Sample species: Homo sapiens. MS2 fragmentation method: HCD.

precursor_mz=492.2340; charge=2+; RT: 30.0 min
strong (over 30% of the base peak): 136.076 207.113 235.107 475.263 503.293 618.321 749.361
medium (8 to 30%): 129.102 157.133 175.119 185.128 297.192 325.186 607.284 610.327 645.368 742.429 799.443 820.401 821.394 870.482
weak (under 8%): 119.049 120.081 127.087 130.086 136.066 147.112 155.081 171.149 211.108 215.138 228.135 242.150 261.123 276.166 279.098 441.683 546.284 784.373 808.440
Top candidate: YAMDNITR - 0.99
Modified residues: none; From protein: Heterogeneous nuclear ribonucleoprotein U-like protein 1 (HNRNPUL1, Q9BUJ2); Protein positions: 99-106; Protein's organism: Homo sapiens; Observed mass: 982.453 Da; Residues the ladder does not order: N5-I6
Identified fragments:
136.076  imm. Y
749.361  y6+
207.113  a2+
235.107  b2+
618.321  y5+
503.293  y4+
820.401  y7+
175.119  y1+
215.138  internal-IT
228.135  internal-NI
276.166  y2+